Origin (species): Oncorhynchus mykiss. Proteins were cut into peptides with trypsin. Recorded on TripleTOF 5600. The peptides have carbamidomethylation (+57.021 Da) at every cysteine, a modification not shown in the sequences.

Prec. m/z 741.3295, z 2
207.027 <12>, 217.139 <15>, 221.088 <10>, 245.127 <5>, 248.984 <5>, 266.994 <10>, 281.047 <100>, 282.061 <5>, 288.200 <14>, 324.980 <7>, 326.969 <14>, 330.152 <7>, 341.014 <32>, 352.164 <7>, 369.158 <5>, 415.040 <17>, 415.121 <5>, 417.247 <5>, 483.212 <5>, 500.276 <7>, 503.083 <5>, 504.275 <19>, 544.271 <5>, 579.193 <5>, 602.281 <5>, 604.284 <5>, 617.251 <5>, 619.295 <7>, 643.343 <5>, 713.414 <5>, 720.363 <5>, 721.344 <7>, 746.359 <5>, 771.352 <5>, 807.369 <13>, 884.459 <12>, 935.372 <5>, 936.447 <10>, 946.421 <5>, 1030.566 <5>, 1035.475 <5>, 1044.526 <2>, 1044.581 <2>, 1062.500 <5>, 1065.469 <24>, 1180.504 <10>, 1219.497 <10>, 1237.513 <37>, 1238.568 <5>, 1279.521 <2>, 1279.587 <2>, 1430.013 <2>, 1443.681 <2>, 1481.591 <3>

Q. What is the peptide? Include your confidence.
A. {"MLGDEESTDSELR": 0.99}

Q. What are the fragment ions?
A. 217.139: a2 | 288.200: y2 | 352.164: y6-NH3^2 | 417.247: y3 | 504.275: y4 | 602.281: y5-NH3 | 619.295: y5 | 720.363: y6 | 807.369: y7 | 1065.469: y9 | 1180.504: y10 | 1219.497: y11-H2O | 1237.513: y11

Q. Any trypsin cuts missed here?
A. No missed cleavages.

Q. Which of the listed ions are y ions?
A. y2, y3, y4, y5, y6, y7, y9, y10 and y11.